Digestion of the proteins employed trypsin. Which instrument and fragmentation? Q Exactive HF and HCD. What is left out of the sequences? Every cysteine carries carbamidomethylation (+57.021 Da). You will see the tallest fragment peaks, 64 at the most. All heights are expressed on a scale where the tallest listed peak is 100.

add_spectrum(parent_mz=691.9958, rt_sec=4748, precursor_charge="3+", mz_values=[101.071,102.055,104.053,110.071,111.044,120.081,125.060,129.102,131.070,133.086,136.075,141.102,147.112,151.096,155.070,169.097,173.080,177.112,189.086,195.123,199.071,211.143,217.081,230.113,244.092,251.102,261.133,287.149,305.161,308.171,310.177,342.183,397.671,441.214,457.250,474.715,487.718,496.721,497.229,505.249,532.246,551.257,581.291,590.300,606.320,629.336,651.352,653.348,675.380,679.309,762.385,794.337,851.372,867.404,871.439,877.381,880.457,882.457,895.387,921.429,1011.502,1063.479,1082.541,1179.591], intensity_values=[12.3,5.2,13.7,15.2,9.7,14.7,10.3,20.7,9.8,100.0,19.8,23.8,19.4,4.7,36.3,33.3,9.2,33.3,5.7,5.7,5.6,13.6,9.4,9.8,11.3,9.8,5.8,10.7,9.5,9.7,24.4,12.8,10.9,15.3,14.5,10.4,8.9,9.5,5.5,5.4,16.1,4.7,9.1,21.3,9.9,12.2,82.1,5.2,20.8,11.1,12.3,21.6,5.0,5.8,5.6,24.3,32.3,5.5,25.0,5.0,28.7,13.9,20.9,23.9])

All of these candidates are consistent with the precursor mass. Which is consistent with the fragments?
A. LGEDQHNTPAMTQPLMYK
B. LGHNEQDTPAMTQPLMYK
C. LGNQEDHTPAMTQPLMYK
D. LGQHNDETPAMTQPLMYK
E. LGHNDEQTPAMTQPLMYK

It's B: LGHNEQDTPAMTQPLMYK. Matched b and y ions by option: 15 for A, 18 for B, 15 for C, 15 for D and 16 for E.

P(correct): 0.99
Fragment matches: y1 147.112, y2 310.177, y3 441.214, y5 651.352, y7 880.457, y8 1011.502, y9 1082.541, y10 1179.591, y10^2+ 590.300, b3 308.171, b5 551.257, b6 679.309, b7 794.337, b7^2+ 397.671, b8 895.387, b9^2+ 496.721, b10 1063.479, b10^2+ 532.246, y1-H2O 129.102, y6-NH3 762.385, y10-H2O^2+ 581.291, b8-H2O 877.381, b9-H2O^2+ 487.718, internal-PA-CO 141.102, internal-PA 169.097, internal-DT-CO 189.086, internal-DT-H2O 199.071, internal-PL 211.143, internal-DT 217.081, internal-TQ 230.113, internal-NE 244.092, internal-PLM 342.183, internal-PLMY 505.249, imm. Q 101.071, imm. E 102.055, imm. M 104.053, imm. H 110.071, imm. Y 136.075